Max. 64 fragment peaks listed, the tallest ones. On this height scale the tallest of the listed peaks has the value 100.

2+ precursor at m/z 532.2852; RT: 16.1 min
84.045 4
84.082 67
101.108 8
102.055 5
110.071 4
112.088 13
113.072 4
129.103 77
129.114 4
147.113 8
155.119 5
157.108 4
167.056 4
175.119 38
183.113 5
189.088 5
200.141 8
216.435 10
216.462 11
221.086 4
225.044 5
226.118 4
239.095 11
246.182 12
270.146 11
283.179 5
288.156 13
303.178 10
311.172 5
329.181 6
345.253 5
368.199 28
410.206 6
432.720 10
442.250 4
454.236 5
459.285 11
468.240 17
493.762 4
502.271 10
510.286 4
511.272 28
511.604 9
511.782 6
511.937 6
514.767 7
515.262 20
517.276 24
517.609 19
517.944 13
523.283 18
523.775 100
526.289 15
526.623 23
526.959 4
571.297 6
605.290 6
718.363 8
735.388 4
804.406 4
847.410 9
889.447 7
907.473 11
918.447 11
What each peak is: 175.119 (y1 +R), 303.178 (y2 +Q), 459.285 (y3 +R), 735.388 (y5 +FE), 368.199 (y5 2+), 432.720 (y6 2+ +E), 468.240 (y7 2+ +A), 200.141 (b2 +KA), 329.181 (b3 +E), 605.290 (b5 +FE), 889.447 (b7 +RQ), 157.108 (y1-H2O), 442.250 (y3-NH3), 571.297 (y4-NH3), 718.363 (y5-NH3), 847.410 (y6-NH3), 918.447 (y7-NH3), 183.113 (b2-NH3), 311.172 (b3-H2O), 101.108 (a1), 523.283 (parent-H2O 2+), 523.775 (parent-NH3 2+), 84.045 (imm E-H2O), 84.082 (imm K-NH3), 102.055 (imm E), 112.088 (imm R-NH3), 129.114 (imm R)
Best candidate: KAEFERQR, 0.99
Modified residues: none
Monoisotopic mass: 1062.5570 Da
Mass error: -1.1 ppm
Explained intensity: 50%
Cleavages seen: 6 of 7
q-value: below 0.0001
Precursor neutral mass: 1062.556 Da
Stretches of unproven order: F4-E5

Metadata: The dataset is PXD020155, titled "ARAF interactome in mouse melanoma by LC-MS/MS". The sample derives from Mus musculus. Proteolytic enzyme: trypsin. Tandem mass spectra were obtained on Q Exactive HF-X by means of HCD fragmentation.